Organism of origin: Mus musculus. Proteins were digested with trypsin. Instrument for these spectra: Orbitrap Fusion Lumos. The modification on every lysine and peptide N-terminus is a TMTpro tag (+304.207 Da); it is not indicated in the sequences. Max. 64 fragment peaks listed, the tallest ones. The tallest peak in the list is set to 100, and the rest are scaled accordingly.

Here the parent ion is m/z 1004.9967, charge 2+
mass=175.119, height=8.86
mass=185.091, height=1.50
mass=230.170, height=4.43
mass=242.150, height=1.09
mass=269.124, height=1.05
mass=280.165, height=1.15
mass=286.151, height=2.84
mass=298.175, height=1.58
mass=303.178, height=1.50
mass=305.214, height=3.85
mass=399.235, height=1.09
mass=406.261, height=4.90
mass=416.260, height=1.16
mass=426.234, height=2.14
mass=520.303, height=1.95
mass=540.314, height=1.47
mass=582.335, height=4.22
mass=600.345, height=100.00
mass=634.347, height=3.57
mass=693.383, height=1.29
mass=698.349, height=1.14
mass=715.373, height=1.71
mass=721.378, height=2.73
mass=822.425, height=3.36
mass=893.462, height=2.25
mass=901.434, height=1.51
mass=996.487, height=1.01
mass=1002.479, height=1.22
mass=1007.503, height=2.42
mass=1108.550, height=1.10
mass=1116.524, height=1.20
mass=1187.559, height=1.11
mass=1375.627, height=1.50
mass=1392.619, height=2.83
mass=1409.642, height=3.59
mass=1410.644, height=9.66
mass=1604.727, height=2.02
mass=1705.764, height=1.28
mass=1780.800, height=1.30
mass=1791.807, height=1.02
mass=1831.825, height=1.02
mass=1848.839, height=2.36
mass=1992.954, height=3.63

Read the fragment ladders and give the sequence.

Charge 2+ and m/z 1004.9967 put the neutral mass of the precursor at 2007.979 Da.

y series, C-terminal residue first, counted from water plus a proton (19.018):
y1 175.119: +156.101 = R
y2 303.178: +128.059 = Q
y3 416.260: +113.082 = L/I
y5 600.345: +184.085 = a gap that fits P + S (order open)
y6 715.373: +115.028 = D
y ion 901.434: +186.061 = a gap that fits W, or A + D, or E + G (order open)
y ion 1002.479: +101.045 = T
y ion 1116.524: +114.045 = N
y ion 1187.559: +71.035 = A
y ion 1375.627: +188.068 = a gap that fits G + M, or S + T (order open)
From the last y ion up to MH+: 633.36 = a gap that this step does not resolve

b series, read from the N-terminus, starting from a proton (1.007):
b1 406.261: +405.254 = T with the terminal +304.21
b2 520.303: +114.042 = N
b3 634.347: +114.044 = N
b4 721.378: +87.031 = S
b5 822.425: +101.047 = T
b6 893.462: +71.037 = A
b7 1007.503: +114.041 = N
b8 1108.550: +101.047 = T
b ion 1409.642: +301.092 = a gap that fits D + W (order open)

Putting the steps together: TNNSTANT<gap 186.061>D<gap 184.085>LQR. This is not a full sequence. L = Leu or Ile.

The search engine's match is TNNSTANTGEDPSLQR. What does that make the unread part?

186.061 Da is GE, whose residues add up to 186.064.
184.085 Da is PS, whose residues add up to 184.085.
Whole peptide: calculated 2007.978 Da, measured 2007.979.

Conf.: near certain
Ions assigned: 175.119 -> y1, 303.178 -> y2, 416.260 -> y3, 600.345 -> y5, 715.373 -> y6, 901.434 -> y8, 1002.479 -> y9, 1116.524 -> y10, 1187.559 -> y11, 1375.627 -> y13, 406.261 -> b1, 520.303 -> b2, 634.347 -> b3, 721.378 -> b4, 822.425 -> b5, 893.462 -> b6, 1007.503 -> b7, 1108.550 -> b8, 1409.642 -> b11, 286.151 -> y2-NH3, 399.235 -> y3-NH3, 582.335 -> y5-H2O, 698.349 -> y6-NH3, 1392.619 -> b11-NH3, 693.383 -> a4, 996.487 -> precursor-NH3²⁺, 185.091 -> internal-PS, 242.150 -> internal-LQ, 280.165 -> internal-PSL-H2O, 298.175 -> internal-PSL, 426.234 -> internal-PSLQ, 305.214 -> cleaved tag